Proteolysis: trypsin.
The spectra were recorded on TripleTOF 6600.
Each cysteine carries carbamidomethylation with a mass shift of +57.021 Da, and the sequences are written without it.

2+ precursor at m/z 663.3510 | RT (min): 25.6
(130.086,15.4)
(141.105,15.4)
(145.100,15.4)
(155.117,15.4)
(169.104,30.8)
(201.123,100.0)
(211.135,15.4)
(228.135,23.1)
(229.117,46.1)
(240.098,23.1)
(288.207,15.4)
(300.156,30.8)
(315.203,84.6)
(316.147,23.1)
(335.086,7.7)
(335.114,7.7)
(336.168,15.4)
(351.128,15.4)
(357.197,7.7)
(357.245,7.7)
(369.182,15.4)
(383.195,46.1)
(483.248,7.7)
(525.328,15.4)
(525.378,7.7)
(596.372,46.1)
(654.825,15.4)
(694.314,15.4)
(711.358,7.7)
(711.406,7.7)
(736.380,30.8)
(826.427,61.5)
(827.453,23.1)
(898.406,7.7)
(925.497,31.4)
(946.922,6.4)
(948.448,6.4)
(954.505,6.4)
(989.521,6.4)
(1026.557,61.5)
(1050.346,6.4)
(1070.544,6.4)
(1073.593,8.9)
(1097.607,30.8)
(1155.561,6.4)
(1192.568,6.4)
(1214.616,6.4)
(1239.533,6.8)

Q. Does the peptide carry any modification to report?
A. No modification to report.

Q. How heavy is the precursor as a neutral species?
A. In daltons, 1324.687, from (m/z − 1.00728) × 2.

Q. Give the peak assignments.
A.
315.203,y3
596.372,y6
711.406,y7
826.427,y8
925.497,y9
1026.557,y10
229.117,b2
300.156,b3
898.406,b9
130.086,y1-NH3
383.195,b4-H2O
201.123,a2

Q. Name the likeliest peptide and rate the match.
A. DLATVDDAPLPAK
ID confidence: very strong

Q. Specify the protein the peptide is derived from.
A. K(+) efflux antiporter 2, chloroplastic-like (LOC101497037, A0A1S2XQ09), residues 409 to 421.

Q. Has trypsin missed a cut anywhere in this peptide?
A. None were missed.